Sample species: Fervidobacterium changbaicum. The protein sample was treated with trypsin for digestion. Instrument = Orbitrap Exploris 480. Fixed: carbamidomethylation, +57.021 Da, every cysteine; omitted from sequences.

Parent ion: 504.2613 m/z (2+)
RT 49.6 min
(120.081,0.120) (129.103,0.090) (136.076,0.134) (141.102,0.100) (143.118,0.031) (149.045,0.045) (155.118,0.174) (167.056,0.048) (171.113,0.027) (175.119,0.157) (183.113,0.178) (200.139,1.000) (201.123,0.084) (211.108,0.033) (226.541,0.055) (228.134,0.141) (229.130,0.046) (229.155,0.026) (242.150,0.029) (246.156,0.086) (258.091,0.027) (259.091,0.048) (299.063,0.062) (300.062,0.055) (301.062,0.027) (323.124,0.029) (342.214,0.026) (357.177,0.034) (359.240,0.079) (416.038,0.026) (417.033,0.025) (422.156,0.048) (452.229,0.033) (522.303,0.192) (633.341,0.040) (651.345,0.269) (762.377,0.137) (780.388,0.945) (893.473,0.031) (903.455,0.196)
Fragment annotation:
136.076  immonium Y
175.119  y1
200.139  a2
211.108  b2-NH3
228.134  b2
229.130  y2-NH3
246.156  y2
259.091  EE internal
342.214  y3-NH3
357.177  b3
359.240  y3
422.156  EEY internal
522.303  y4
633.341  y5-H2O
651.345  y5
780.388  y6
893.473  y7
Sequence: NIEEYIAR
Assignment confidence: 99%
Alternative assignments: none
PTMs: none | Formula: C44H70N12O15 | Mass error: -0.3 ppm | Intensity explained: 67% | Bonds covered: 7 of 7 | Source protein: NADH-quinone oxidoreductase subunit NuoF (CBS1_03025, A0ABX5QR58) | Location: 121-128 | Precursor neutral mass: 1006.508 Da | Order not fixed by the main ion series: none